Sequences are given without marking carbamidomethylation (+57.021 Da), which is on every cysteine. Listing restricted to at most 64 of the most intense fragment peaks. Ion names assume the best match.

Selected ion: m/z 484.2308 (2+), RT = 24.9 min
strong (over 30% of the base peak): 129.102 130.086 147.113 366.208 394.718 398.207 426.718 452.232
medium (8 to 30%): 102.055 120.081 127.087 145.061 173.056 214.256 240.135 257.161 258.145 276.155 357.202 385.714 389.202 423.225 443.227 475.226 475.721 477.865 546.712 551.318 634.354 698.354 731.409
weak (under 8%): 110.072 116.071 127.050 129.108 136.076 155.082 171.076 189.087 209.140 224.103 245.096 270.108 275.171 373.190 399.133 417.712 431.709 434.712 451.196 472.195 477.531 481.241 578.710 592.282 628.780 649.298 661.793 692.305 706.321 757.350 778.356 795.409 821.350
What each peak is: 426.718 -> y7++ | 129.102 -> y1-H2O+ | 147.113 -> y1+ | 394.718 -> y7-CH4SO++ | 452.232 -> p-CH4SO++ | 398.207 -> y6++ | 130.086 -> y1-NH3+ | 366.208 -> y6-CH4SO++ | 258.145 -> y2-H2O+ | 475.226 -> p-H2O++ | 423.225 -> y3+ | 102.055 -> Imm-E | 551.318 -> y4+ | 475.721 -> p-NH3++ | 276.155 -> y2+ | 145.061 -> a2+ | 389.202 -> y6-H2O++ | 634.354 -> y5-CH4SO+ | 731.409 -> y6-CH4SO+ | 698.354 -> y5+ | 120.081 -> Imm-F | 127.087 -> GP-CO internal | 173.056 -> b2+ | 692.305 -> b6+ | 245.096 -> PM[Oxidation] internal | 373.190 -> PM[Oxidation]K internal | 270.108 -> b3+ | 155.082 -> GP internal | 821.350 -> b7+ | 417.712 -> y7-H2O++ | 399.133 -> b4-H2O+ | 757.350 -> b7-CH4SO+ | 795.409 -> y6+ | 649.298 -> PM[Oxidation]KFE internal | 481.241 -> b5-CH4SO+
Call: DGPM[Oxidation]KFEK
P(correct): 0.99
Runners-up: none found
Molecular formula: C42H66N10O14S
Monoisotopic mass: 966.4481 Da
Mass error: -1.1 ppm
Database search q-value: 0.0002
Precursor neutral mass: 966.447 Da

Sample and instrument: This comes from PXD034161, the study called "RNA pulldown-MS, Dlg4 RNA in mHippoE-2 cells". Sample: Mus musculus. Sample details: strain: mHippoE-2; material: hippocampal cell line lysate; extract: RNA pulldown, streptavidin-agarose, biotin elution. Protease: trypsin. Tandem mass spectra were obtained on Q Exactive HF.